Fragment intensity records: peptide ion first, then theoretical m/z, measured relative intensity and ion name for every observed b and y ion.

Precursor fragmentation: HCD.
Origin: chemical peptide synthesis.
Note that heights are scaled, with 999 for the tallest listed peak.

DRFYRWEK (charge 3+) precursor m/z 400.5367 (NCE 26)
147.113 220 y1
272.135 40 b2
369.688 320 b5^2+
391.203 50 y5^2+
419.204 70 b3
462.235 60 y3
462.727 200 b6^2+
464.737 70 y6^2+
527.249 999 b7^2+
582.267 20 b4
738.368 10 b5

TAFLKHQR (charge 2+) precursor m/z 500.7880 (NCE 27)
173.092 266 b2
175.119 333 y1
303.178 133 y2
320.160 599 b3
341.211 133 y5^2+
414.746 999 y6^2+
433.245 133 b4
440.236 866 y3
450.264 200 y7^2+
568.331 599 y4
681.415 466 y5
826.457 133 b7
828.484 400 y6

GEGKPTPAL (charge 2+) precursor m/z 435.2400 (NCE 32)
132.102 919 y1
187.071 500 b2
203.139 130 y2
300.192 769 y3
334.174 210 b7^2+
372.188 70 b4
469.241 90 b5
498.292 210 y5
570.288 999 b6
683.409 589 y7
738.378 410 b8

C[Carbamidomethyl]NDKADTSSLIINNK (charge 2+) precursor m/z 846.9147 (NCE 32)
147.113 140 y1
261.156 589 y2
275.081 350 b2
375.199 999 y3
390.108 490 b3
488.283 849 y4
490.193 40 b9^2+
518.203 190 b4
546.735 170 b10^2+
589.240 240 b5
601.367 310 y5
603.277 70 b11^2+
652.364 60 y12^2+
704.267 230 b6
714.451 60 y6
805.315 140 b7
888.515 230 y8
892.346 60 b8
979.379 210 b9
989.563 240 y9
1092.463 400 b10
1104.589 350 y10
1175.627 480 y11
1205.547 350 b11
1303.722 60 y12
1318.631 200 b12

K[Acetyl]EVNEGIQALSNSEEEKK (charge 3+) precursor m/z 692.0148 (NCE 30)
147.113 659 y1
275.208 140 y2
300.155 470 b2
399.224 140 b3
406.711 420 b7^2+
470.740 140 b8^2+
506.259 190 b9^2+
532.267 150 y9^2+
642.309 140 b5
716.868 120 y13^2+
838.410 450 y15^2+
863.411 579 y7
887.945 709 y16^2+
950.443 999 y8
952.466 210 y17^2+
1011.511 360 b9
1063.527 629 y9
1134.564 360 y10

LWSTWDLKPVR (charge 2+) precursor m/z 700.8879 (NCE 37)
175.119 170 y1
274.187 20 y2
300.171 280 b2
364.227 20 y6^2+
371.240 420 y3
387.203 50 b3
457.266 90 y7^2+
499.335 190 y4
507.790 60 y8^2+
551.306 90 y9^2+
612.419 589 y5
644.346 60 y10^2+
727.446 390 y6
913.525 380 y7
1014.573 280 y8
1101.605 999 y9
1287.684 60 y10